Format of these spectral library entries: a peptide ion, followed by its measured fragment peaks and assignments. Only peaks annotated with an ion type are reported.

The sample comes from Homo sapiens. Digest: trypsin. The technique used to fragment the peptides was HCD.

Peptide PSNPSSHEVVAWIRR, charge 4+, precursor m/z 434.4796
110.071	707	immonium H
112.087	92	immonium R-NH3
157.097	470	a2
159.091	210	immonium W
167.081	157	b2-H2O
175.119	624	y1
185.092	240	b2
202.082	224	SN internal
225.097	148	SH internal
267.108	81	HE internal
281.124	168	b3-H2O
282.108	81	b3-NH3
299.134	190	b3
389.223	301	y9^3
400.747	127	y6^2
447.244	114	y11^3
450.281	400	y7^2
479.595	431	y12^3
505.795	91	y8-H2O^2
514.802	816	y8^2
538.224	85	PSSHE internal
583.332	384	y9^2
613.354	167	y4-NH3
617.843	103	y10-H2O^2
618.337	82	y10-NH3^2
626.847	806	y10^2
661.357	103	y11-H2O^2
661.856	124	y11-NH3^2
670.363	853	y11^2
684.392	228	y5-NH3
701.422	131	y5
709.881	112	y12-H2O^2
718.889	999	y12^2
783.462	130	y6-NH3
800.484	121	y6
882.526	90	y7-NH3
899.553	78	y7
1011.570	91	y8-NH3
Confidence: 0.99

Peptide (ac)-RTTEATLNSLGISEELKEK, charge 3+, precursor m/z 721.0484
129.102	436	y1-H2O
147.113	227	y1
243.136	49	EL internal
351.677	77	b6^2
399.213	150	b7-H2O^2
404.250	73	y3
431.728	75	y7^2
465.244	66	b8^2
488.276	54	y8^2
499.749	408	b9-H2O^2
508.753	502	b9^2
516.779	85	y9^2
530.260	85	b4
556.295	87	b10-H2O^2
593.814	61	b11^2
601.298	185	b5
646.375	50	y5
684.335	86	b6-H2O
702.339	435	b6
715.043	185	precursor-H2O^3
775.421	196	y6
815.427	359	b7
862.453	678	y7
929.471	178	b8
975.542	182	y8
998.497	244	b9-H2O
1008.021	62	b18^2
1016.501	481	b9
1032.556	999	y9
1129.600	164	b10
1145.644	85	y10
1186.617	325	b11
1232.668	77	y11
1346.708	78	y12
Confidence: 0.99